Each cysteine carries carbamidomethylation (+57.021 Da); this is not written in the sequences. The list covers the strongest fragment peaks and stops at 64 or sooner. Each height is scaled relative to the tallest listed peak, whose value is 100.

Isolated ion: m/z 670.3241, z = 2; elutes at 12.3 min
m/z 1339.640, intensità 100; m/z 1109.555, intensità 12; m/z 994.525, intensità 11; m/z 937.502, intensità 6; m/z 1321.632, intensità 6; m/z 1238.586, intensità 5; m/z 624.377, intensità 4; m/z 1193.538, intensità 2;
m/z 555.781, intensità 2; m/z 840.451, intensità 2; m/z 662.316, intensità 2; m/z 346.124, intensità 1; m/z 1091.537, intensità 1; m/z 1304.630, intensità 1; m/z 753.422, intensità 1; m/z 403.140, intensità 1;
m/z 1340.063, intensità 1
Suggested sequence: TEDGPSEHLNIK
Assignment confidence: 0.99
PTMs: none
Elemental formula: C56H90N16O22
Matched intensity: 93%
Bonds covered: 8 of 11
Taxon: Periconia digitata
Order taken from the database: H8-I11
Marked peaks:
  624.377 y5
  753.422 y6
  840.451 y7
  937.502 y8
  994.525 y9
  1109.555 y10
  1238.586 y11
  346.124 b3
  403.140 b4
  1193.538 b11
  1091.537 y10-18
  1339.640 p

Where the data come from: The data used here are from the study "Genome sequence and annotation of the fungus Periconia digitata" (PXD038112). This one is from Periconia digitata. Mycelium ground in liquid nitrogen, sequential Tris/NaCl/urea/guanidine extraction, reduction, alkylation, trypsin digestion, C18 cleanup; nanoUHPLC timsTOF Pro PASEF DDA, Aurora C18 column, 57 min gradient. Digestion: trypsin. For these measurements the instrument was timsTOF Pro.